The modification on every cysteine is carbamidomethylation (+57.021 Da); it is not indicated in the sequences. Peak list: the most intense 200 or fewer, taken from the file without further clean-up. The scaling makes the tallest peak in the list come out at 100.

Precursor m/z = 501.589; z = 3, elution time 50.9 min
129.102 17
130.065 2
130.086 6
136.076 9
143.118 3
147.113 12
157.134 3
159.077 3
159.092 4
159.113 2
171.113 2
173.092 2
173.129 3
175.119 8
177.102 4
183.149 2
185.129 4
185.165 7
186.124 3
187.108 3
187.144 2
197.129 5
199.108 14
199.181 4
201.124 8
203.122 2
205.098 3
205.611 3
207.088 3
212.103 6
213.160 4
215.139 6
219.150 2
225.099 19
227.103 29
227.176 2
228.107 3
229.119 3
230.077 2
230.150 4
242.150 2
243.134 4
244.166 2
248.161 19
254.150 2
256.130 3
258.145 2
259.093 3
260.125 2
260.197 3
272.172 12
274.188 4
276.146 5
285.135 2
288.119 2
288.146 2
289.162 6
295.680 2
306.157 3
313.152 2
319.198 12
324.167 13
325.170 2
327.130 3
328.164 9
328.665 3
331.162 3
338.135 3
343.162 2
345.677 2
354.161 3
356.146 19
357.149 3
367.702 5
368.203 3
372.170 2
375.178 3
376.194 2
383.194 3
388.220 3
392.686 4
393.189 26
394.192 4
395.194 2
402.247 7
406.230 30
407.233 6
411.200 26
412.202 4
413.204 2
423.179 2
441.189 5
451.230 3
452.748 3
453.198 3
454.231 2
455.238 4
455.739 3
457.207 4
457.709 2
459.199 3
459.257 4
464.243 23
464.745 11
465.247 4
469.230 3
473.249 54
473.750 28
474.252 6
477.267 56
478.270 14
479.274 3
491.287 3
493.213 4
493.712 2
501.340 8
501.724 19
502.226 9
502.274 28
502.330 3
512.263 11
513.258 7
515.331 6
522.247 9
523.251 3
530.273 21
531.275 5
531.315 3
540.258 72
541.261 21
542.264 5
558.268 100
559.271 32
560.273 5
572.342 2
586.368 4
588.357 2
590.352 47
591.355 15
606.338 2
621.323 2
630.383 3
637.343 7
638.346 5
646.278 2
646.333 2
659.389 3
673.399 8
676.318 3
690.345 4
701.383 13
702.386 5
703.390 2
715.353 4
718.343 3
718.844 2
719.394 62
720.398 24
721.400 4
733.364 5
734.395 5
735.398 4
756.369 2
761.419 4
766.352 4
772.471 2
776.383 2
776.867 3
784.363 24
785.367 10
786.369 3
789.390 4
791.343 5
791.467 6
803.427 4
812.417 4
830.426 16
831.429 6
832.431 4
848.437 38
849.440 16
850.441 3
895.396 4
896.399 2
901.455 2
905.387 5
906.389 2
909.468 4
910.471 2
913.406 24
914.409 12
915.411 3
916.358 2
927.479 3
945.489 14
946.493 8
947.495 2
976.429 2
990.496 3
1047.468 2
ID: HSVSFPEELASATK
ID confidence: 0.99
Alternative assignments: none found
Theoretical neutral mass: 1501.7413 Da
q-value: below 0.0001
Explained peaks:
| m/z | ion |
|---|---|
| 147.113 | y1 |
| 248.161 | y2 |
| 319.198 | y3 |
| 406.230 | y4 |
| 477.267 | y5 |
| 590.352 | y6 |
| 295.680 | y6^2 |
| 719.394 | y7 |
| 848.437 | y8 |
| 945.489 | y9 |
| 473.249 | y9^2 |
| 225.099 | b2 |
| 324.167 | b3 |
| 411.200 | b4 |
| 558.268 | b5 |
| 328.164 | b6^2 |
| 784.363 | b7 |
| 392.686 | b7^2 |
| 913.406 | b8 |
| 457.207 | b8^2 |
| 129.102 | y1-H2O |
| 130.086 | y1-NH3 |
| 230.150 | y2-H2O |
| 388.220 | y4-H2O |
| 459.257 | y5-H2O |
| 572.342 | y6-H2O |
| 701.383 | y7-H2O |
| 830.426 | y8-H2O |
| 927.479 | y9-H2O |
| 464.243 | y9-H2O^2 |
| 207.088 | b2-H2O |
| 306.157 | b3-H2O |
| 393.189 | b4-H2O |
| 540.258 | b5-H2O |
| 766.352 | b7-H2O |
| 895.396 | b8-H2O |
| 530.273 | a5 |
| 756.369 | a7 |
| 157.134 | LA-CO internal |
| 159.077 | AS internal |
| 159.113 | SV-CO internal |
| 173.092 | AT internal |
| 185.129 | LA internal |
| 187.108 | SV internal |
| 199.108 | PE-CO internal |
| 215.139 | EL-CO internal |
| 227.103 | PE internal |
| 243.134 | EL internal |
| 259.093 | EE internal |
| 260.125 | SAT internal |
| 331.162 | ASAT internal |
| 338.135 | PEE-H2O internal |
| 356.146 | PEE internal |
| 469.230 | PEEL internal |
| 228.107 | PE internal 13C |
| 325.170 | b3 13C |
| 328.665 | b6^2 13C |
| 357.149 | PEE internal 13C |
| 394.192 | b4-H2O 13C |
| 395.194 | b4-H2O 13C2 |
| 407.233 | y4 13C |
| 412.202 | b4 13C |
| 413.204 | b4 13C2 |
| 457.709 | b8^2 13C |
| 464.745 | y9-H2O^2 13C |
| 465.247 | y9-H2O^2 13C2 |
| 473.750 | y9^2 13C |
| 474.252 | y9^2 13C2 |
| 478.270 | y5 13C |
| 479.274 | y5 13C2 |
| 531.275 | a5 13C |
| 541.261 | b5-H2O 13C |
| 542.264 | b5-H2O 13C2 |
| 559.271 | b5 13C |
| 560.273 | b5 13C2 |
| 591.355 | y6 13C |
| 702.386 | y7-H2O 13C |
| 703.390 | y7-H2O 13C2 |
| 720.398 | y7 13C |
| 721.400 | y7 13C2 |
| 785.367 | b7 13C |
| 786.369 | b7 13C2 |
| 831.429 | y8-H2O 13C |
| 832.431 | y8-H2O 13C2 |
| 849.440 | y8 13C |
| 850.441 | y8 13C2 |
| 896.399 | b8-H2O 13C |
| 914.409 | b8 13C |
| 915.411 | b8 13C2 |
| 946.493 | y9 13C |
| 947.495 | y9 13C2 |

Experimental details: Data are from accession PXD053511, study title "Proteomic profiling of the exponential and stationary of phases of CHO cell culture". Organism: Cricetulus griseus. Conditions of this sample: strain: CHO-K1GS (non-antibody producing); material: cell pellet; medium: CD FortiCHO with 4 mM L-glutamine; treatment: cycloheximide before harvest; dose: 100 µg/ml for 5 min; time: 96 h (exponential phase). Protein digestion was performed with trypsin. Fragmentation: HCD; instrument: Orbitrap Eclipse.